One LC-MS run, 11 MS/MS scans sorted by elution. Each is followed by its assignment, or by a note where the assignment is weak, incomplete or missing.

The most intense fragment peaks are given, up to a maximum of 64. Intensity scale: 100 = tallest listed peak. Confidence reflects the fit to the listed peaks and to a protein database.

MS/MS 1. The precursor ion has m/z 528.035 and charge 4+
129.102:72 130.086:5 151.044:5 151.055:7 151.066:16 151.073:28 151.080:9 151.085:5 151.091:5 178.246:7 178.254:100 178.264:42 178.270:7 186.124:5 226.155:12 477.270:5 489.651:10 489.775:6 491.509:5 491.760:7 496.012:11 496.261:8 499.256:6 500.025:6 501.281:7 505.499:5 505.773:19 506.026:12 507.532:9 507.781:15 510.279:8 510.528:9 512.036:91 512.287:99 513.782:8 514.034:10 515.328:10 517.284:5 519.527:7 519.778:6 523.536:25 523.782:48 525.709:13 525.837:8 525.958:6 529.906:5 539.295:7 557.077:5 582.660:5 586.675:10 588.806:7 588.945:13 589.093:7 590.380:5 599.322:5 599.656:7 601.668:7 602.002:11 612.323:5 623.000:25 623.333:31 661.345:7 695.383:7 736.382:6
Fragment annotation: no ion series assigned
Candidates, best first: none found

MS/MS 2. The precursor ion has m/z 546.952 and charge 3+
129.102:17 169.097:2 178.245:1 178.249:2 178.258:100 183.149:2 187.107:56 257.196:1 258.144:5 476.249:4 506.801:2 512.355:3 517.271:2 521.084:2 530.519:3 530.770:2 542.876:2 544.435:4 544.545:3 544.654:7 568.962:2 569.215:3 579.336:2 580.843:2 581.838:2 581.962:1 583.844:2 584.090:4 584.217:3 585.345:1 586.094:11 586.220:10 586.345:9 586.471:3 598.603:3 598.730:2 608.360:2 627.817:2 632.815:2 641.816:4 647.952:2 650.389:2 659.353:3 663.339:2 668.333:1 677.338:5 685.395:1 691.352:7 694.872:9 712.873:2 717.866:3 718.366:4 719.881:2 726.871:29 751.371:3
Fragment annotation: 641.816 is y13++ | 691.352 is y14++ | 726.871 is y15++ | 187.107 is b2 | 258.144 is b3 | 476.249 is b10++ | 677.338 is b14++ | 632.815 is y13-H2O++ | 717.866 is y15-H2O++ | 169.097 is b2-H2O | 668.333 is b14-H2O++ | 718.366 is y15-H2O++ iso1
Candidates, best first:
* SVAVGTTHTPISDSPIG | moderate

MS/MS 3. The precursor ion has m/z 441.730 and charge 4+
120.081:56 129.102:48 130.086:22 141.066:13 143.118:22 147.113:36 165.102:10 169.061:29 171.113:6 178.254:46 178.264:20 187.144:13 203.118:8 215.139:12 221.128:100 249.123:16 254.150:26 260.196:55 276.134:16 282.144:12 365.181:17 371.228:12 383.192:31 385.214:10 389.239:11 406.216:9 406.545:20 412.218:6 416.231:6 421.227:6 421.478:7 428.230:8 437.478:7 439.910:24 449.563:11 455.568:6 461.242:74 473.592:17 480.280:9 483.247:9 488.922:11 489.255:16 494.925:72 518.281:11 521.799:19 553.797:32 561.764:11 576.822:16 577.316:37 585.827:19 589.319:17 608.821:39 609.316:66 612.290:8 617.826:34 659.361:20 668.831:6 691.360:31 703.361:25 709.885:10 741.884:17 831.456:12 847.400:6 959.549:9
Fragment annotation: no ion series assigned
Candidates, best first: no confident match

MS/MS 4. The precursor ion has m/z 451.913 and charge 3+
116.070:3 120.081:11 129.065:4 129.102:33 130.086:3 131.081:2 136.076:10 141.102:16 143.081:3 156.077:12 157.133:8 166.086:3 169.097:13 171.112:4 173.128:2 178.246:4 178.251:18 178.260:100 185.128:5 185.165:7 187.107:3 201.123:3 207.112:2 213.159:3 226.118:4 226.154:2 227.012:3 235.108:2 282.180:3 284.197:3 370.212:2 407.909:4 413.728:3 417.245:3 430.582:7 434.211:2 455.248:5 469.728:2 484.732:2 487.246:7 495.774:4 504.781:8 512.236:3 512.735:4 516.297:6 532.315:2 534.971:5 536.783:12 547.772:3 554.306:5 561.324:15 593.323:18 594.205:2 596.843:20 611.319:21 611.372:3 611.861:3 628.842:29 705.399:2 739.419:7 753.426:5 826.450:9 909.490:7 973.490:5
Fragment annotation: 417.245 is y3 | 554.306 is y4 | 611.319 is y5 | 739.419 is y6 | 370.212 is y6++ | 826.450 is y7 | 413.728 is y7++ | 973.490 is y8 | 487.246 is y8++ | 536.783 is y9++ | 593.323 is y10++ | 628.842 is y11++ | 169.097 is b2 | 282.180 is b3 | 909.490 is y8-CH4SO | 455.248 is y8-CH4SO++ | 504.781 is y9-CH4SO++ | 561.324 is y10-CH4SO++ | 596.843 is y11-CH4SO++ | 141.102 is a2 | 430.582 is precursor-CH4SO+++ | 284.197 is int(ALV)
Candidates, best first:
* PALVM[Oxidation]SKGHRIE | very high

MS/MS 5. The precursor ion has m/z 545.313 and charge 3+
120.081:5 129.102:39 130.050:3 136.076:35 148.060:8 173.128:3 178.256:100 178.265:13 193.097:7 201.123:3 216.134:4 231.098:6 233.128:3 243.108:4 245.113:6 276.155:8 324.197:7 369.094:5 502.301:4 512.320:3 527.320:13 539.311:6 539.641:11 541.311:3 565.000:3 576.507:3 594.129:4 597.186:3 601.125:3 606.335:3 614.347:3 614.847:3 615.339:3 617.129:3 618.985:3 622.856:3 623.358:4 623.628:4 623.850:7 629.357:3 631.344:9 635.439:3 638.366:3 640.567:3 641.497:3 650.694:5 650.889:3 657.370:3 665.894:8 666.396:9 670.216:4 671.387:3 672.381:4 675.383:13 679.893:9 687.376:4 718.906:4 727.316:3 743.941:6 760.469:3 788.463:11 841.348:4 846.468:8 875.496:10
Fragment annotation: 148.060 is y1 | 276.155 is y2 | 631.344 is y5 | 846.468 is y7 | 512.320 is b4 | 675.383 is b5 | 788.463 is b6 | 875.496 is b7 | 502.301 is b8++ | 623.358 is b10++ | 679.893 is b11++ | 743.941 is b12++ | 130.050 is y1-H2O | 657.370 is b5-H2O | 614.347 is b10-H2O++ | 671.387 is b11-NH3++ | 760.469 is a6 | 539.311 is precursor-H2O+++ | 539.641 is precursor-NH3+++ | 136.076 is Imm-Y | 614.847 is b10-H2O++ iso1
Candidates, best first:
* LERLYLSKNQLKE | very high

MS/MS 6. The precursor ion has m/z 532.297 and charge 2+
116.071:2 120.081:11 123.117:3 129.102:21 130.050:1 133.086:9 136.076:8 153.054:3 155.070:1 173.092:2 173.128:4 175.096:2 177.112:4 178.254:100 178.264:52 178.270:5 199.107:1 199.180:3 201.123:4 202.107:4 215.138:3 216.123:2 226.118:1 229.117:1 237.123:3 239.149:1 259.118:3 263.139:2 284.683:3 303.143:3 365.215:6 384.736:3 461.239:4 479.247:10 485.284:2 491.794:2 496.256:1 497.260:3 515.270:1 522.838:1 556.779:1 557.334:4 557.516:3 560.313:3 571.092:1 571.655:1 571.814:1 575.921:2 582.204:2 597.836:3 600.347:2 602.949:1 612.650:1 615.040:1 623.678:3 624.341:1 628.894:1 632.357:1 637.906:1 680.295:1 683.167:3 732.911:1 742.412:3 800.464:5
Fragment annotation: no ion series assigned
Candidates, best first: none found

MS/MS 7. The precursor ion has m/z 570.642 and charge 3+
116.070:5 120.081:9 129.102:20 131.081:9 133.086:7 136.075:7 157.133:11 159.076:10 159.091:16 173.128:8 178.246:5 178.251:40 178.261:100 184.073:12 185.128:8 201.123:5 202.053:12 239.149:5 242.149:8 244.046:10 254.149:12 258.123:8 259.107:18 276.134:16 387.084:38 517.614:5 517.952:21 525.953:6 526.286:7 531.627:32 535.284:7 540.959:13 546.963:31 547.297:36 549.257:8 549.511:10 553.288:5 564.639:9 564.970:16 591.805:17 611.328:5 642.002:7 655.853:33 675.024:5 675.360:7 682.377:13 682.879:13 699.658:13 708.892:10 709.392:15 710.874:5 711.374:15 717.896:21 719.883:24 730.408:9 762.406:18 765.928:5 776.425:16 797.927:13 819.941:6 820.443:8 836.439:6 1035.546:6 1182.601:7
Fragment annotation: 276.134 is y2 | 1182.601 is y10 | 591.805 is y10++ | 655.853 is y11++ | 719.883 is y12++ | 776.425 is y13++ | 517.952 is y13+++ | 819.941 is y14++ | 546.963 is y14+++ | 159.076 is b2 | 682.377 is b12++ | 717.896 is b13++ | 258.123 is y2-H2O | 710.874 is y12-H2O++ | 711.374 is y12-NH3++ | 254.149 is b3-H2O | 708.892 is b13-H2O++ | 131.081 is a2 | 564.639 is precursor-H2O+++ | 564.970 is precursor-NH3+++ | 120.081 is Imm-F | 159.091 is Imm-W | 547.297 is y14+++ iso1 | 682.879 is b12++ iso1 | 709.392 is b13-H2O++ iso1 | 820.443 is y14++ iso1
Candidates, best first:
* ASLQKFGERAFKAWA | very high

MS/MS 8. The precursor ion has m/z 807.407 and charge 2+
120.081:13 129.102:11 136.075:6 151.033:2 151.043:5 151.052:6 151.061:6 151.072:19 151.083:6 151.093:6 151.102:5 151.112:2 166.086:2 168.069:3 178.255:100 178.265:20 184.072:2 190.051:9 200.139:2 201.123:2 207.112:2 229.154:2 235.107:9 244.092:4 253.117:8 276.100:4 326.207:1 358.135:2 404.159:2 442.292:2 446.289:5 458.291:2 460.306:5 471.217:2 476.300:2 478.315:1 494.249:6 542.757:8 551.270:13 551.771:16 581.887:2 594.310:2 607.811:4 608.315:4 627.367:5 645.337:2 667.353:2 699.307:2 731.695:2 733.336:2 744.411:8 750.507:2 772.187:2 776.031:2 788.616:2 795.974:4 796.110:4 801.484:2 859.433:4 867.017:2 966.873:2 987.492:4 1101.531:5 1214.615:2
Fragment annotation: 166.086 is y1 | 253.117 is y2 | 276.100 is b2 | 404.159 is b3 | 645.337 is b5 | 744.411 is b6 | 859.433 is b7 | 987.492 is b8 | 494.249 is b8++ | 1101.531 is b9 | 551.270 is b9++ | 1214.615 is b10 | 607.811 is b10++ | 235.107 is y2-H2O | 542.757 is b9-NH3++ | 358.135 is int(DQN) | 471.217 is int(DQNI) | 120.081 is Imm-F | 551.771 is b9++ iso1 | 608.315 is b10++ iso1
Candidates, best first:
* M[Oxidation]QQKLVDQNIFSF | very high

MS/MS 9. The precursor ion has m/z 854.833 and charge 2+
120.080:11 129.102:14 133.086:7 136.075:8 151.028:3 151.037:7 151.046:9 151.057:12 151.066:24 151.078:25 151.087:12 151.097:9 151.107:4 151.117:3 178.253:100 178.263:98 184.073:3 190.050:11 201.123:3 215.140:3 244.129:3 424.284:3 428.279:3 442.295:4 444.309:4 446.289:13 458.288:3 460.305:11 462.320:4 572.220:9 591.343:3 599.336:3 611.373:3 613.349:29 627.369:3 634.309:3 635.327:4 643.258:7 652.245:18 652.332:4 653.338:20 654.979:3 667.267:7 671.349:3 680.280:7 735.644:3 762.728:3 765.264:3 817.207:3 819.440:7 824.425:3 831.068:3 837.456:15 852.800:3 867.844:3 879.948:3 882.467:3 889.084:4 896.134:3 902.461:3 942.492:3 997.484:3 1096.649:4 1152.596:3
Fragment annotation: no ion series assigned
Candidates, best first: no peptide assigned

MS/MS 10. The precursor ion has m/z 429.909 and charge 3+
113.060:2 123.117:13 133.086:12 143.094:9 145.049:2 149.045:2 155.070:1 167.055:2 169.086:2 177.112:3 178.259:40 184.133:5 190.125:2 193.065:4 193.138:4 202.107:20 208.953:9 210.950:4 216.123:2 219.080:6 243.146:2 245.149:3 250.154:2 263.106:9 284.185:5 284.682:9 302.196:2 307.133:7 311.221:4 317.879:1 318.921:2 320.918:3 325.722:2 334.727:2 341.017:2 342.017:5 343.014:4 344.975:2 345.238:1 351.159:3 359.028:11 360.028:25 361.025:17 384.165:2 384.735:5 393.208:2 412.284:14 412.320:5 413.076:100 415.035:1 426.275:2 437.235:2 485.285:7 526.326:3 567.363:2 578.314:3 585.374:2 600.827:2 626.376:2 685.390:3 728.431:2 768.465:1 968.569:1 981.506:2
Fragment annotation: no ion series assigned
Candidates, best first: not identified

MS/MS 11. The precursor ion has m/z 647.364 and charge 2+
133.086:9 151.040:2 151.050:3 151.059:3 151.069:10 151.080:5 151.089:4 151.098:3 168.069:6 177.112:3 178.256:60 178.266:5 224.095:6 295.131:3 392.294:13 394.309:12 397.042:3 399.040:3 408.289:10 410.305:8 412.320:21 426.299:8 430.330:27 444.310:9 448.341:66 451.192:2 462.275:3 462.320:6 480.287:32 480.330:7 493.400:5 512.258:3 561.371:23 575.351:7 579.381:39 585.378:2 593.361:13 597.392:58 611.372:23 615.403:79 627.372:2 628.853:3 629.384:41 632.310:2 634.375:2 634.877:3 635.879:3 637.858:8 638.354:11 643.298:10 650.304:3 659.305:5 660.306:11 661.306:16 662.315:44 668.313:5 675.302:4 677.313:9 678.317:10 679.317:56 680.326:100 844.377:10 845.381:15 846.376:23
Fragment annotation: no ion series assigned
Candidates, best first: no peptide assigned

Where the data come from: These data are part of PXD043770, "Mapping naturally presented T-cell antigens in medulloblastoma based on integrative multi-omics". Organism of origin: Homo sapiens. Sample conditions: material: brain tumor tissue; clinical group: medulloblastoma; extract: HLA class II immunoprecipitation (Tü39 and L243). The samples were not digested with a protease. MS2 spectra: HCD, acquired on Orbitrap Fusion Lumos.